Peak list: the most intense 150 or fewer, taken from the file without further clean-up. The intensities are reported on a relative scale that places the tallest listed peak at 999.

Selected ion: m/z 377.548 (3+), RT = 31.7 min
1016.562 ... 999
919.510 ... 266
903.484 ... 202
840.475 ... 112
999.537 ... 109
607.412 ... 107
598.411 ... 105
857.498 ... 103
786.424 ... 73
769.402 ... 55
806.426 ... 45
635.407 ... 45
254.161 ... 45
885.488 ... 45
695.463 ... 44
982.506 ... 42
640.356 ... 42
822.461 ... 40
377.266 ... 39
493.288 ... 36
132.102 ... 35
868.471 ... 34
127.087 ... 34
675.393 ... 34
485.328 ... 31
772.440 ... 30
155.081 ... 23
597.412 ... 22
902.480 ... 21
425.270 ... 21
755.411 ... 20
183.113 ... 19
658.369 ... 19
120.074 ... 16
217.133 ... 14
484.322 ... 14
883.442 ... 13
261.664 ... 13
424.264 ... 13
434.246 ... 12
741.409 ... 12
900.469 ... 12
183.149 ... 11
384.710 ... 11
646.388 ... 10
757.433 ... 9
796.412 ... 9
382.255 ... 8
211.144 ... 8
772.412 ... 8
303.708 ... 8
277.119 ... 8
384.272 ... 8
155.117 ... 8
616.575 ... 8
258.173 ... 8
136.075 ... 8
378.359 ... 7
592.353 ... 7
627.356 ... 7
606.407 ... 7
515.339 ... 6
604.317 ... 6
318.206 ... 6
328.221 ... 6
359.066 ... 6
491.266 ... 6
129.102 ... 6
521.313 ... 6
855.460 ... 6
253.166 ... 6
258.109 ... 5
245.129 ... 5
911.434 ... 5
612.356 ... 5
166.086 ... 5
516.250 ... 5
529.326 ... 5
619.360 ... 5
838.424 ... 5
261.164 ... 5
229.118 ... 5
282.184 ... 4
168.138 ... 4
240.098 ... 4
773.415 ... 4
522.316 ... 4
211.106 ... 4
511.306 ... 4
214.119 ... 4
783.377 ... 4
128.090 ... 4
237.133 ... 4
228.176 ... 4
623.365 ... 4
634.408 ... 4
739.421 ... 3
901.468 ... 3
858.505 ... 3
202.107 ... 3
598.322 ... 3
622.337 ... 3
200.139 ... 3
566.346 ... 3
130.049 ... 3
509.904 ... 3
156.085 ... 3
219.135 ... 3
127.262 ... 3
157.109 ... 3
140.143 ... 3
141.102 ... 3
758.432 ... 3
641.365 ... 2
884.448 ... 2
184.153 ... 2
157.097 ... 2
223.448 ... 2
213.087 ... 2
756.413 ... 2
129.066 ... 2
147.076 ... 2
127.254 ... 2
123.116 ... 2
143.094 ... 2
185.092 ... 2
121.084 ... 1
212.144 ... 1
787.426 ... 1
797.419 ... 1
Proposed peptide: RPKFEQVNL (confidence 0.99)
Chemical formula: C51H83N15O14
Monoisotopic mass: 1129.6244 Da
Explained intensity: 19%
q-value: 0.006
Organism: Homo sapiens
Residues whose order the peaks leave open: R1-P2
Ion assignments:
y1 +L	132.102
b2 +RP	254.161
b3 +K	382.255
b4 +F	529.326
b5 +E	658.369
b6 +Q	786.424
b7 +V	885.488
b8 +N	999.537
y2-NH3	229.118
b2-NH3	237.133
b5-H2O	640.356
b6-NH3	769.402
b6-H2O^2+	384.710
b7-NH3	868.471
b7-H2O^2+	434.246
b8-NH3	982.506
b8-H2O^2+	491.266
a6	758.432
a7	857.498
b5-H2O isotope	641.365
b6 isotope	787.426
a7 isotope	858.505

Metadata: The biological material was derived from Homo sapiens. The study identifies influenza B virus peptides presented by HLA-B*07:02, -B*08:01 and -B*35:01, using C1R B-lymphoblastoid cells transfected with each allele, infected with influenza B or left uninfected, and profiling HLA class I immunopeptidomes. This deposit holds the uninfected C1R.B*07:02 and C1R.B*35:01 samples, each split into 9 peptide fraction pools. Experimental condition: strain: C1R.B*07:02; material: B-lymphoblastoid cells; genotype: transfected with HLA-B*07:02; treatment: uninfected; extract: HLA class I peptides immunopurified with W6/32 antibody; fraction: pool 6. The workflow contained no protease digestion step. Data acquired on Q Exactive.